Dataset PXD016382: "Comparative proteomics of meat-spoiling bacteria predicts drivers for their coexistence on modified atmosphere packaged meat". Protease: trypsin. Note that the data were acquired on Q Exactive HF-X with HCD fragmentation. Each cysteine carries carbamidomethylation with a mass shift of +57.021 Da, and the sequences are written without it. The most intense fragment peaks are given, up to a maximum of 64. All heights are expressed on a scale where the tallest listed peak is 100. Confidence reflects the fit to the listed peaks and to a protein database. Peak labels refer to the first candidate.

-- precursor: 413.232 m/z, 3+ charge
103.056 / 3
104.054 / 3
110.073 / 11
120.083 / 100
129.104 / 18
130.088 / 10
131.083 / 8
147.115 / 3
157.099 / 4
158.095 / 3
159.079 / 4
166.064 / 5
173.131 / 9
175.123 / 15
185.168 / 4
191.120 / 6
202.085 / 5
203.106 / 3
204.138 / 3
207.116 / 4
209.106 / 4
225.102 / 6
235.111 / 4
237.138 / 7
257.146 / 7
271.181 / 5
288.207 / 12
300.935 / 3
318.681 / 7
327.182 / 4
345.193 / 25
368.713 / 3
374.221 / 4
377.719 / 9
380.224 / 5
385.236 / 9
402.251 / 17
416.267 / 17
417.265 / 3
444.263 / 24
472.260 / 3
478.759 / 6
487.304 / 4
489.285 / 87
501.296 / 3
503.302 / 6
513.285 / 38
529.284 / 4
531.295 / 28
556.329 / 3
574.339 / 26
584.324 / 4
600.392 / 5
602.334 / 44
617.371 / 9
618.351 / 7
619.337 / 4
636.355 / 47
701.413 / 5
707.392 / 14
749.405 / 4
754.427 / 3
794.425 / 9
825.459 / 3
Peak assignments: imm F (120.083), int(SA-28) (131.083), y1-17 (158.095), int(SA) (159.079), y1 (175.123), int(SN) (202.085), int(FS-28) (207.116), int(FS) (235.111), b5-18^2 (257.146), y2-17 (271.181), y2 (288.207), y5^2 (318.681), b3-18 (327.182), b3 (345.193), y3 (402.251), a4 (416.267), b4 (444.263), y4-17 (472.260), y4 (489.285), a5 (503.302), b5-18 (513.285), b5 (531.295), a6 (574.339), b6-18 (584.324), b6 (602.334), y5 (636.355), y6 (707.392), b7 (749.405), y7 (794.425)
Peptide matches:
- RTSVSAFSNIR (almost certain)
Modified residues: none
Molecular formula: C52H88N18O17
Theoretical neutral mass: 1236.6575 Da
Explained intensity: 75%
Cleavages seen: 8 of 10
Neutral mass: 1236.674 Da